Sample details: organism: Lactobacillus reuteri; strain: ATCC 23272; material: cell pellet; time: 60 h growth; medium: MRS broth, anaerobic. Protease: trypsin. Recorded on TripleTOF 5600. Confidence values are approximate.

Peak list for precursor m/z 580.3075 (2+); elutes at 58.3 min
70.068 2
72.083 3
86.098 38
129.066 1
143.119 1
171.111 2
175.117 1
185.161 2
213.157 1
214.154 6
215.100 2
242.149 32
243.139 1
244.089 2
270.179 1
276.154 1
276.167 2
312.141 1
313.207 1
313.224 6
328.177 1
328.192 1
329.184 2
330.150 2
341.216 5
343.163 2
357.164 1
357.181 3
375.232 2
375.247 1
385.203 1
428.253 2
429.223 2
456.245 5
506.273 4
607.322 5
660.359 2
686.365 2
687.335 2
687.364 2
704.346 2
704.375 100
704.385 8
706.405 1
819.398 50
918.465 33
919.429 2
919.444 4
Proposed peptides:
  AGIVDPTMVTR, 99%
Mods: none | Monoisotopic mass: 1158.6067 Da | Mass error: -5.4 ppm | Intensity explained: 87% | Bond coverage: 9 of 10 | From protein: Chaperonin GroEL (groEL, A5VIE9) | Protein positions: 488-498 | Taxon: Limosilactobacillus reuteri
Assignments:
- y1, 175.12
- y2, 276.17
- y3, 375.23
- y4, 506.27
- y5, 607.32
- y6, 704.38
- y7, 819.40
- y8, 918.47
- b2, 129.07
- b3, 242.15
- b4, 341.22
- b5, 456.25
- y6-H2O, 686.37
- a3, 214.15
- a4, 313.22
- a5, 428.25
- internal GI-CO, 143.12
- internal GI, 171.11
- internal IV-CO, 185.16
- internal IV, 213.16
- internal VD, 215.10
- internal GIV, 270.18
- internal PTM-H2O, 312.14
- internal PTM, 330.15
- internal GIVD, 385.20
- immonium V, 72.08
- immonium L/I, 86.10